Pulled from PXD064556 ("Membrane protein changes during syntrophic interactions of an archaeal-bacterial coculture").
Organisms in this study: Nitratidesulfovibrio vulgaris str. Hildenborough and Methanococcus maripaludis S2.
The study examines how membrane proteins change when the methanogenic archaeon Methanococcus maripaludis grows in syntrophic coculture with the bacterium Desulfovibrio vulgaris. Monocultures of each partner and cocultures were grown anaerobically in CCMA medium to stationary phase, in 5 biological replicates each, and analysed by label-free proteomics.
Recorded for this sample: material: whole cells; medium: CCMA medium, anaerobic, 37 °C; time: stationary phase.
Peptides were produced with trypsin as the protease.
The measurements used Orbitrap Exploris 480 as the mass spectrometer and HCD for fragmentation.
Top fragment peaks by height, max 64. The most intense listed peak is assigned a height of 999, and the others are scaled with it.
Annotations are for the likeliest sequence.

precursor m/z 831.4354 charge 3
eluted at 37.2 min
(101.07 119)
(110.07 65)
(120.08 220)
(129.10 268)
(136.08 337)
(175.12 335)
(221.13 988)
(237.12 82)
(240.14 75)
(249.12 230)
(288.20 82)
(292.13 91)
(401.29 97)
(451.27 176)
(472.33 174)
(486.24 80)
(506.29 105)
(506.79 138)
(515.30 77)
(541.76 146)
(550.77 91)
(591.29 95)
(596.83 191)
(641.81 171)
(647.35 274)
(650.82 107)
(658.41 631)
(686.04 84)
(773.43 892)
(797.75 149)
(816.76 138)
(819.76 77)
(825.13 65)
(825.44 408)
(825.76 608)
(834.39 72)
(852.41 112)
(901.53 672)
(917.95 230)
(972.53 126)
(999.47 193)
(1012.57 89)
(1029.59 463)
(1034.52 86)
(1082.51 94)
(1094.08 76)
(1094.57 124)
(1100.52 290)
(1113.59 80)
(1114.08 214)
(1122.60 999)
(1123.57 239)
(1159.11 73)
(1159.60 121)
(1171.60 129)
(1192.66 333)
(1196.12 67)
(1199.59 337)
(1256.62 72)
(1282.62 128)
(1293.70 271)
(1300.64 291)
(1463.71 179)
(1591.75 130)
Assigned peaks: a2 (221.13), y6 (773.43), y7 (901.53), y5 (658.41), precursor-NH3+++ (825.76), y8 (1029.59), precursor-H2O+++ (825.44), Y immonium (136.08), b11 (1199.59), y1 (175.12), y9 (1192.66), b12 (1300.64), b10 (1100.52), y10++ (647.35), y10 (1293.70), b2 (249.12), b16++ (917.95), F immonium (120.08), y19-NH3++ (1114.08), b9 (999.47), y9++ (596.83), b13 (1463.71), y7++ (451.27), y4 (472.33), b12-H2O++ (641.81), y20+++ (797.75), b10-H2O++ (541.76), y8-NH3++ (506.79), b14 (1591.75), a11 (1171.60), b12-H2O (1282.62), y15++ (972.53), Q immonium (101.07), b8 (852.41), b12++ (650.82), y8-H2O++ (506.29), y3 (401.29), b11-H2O++ (591.29), b10-H2O (1082.51), b10++ (550.77), internal-YQ (292.13), y8-NH3 (1012.57), y2 (288.20), y19-H2O++ (1113.59), y8++ (515.30), y18++ (1094.08), b8-H2O (834.39), y20++ (1196.12)
Rank 1: TFGGADRFFTVTYQKDWAIIR (99%)
Formula: C117H170N30O31
Share of listed intensity explained: 81%
Bonds covered: 17 of 20
Source protein: Phosphonate ABC transporter, periplasmic phosphonate-binding protein, putative (DVU_1937, Q72AQ5)
Position in protein: 286-306
Taxon: Nitratidesulfovibrio vulgaris
Precursor neutral mass: 2491.284 Da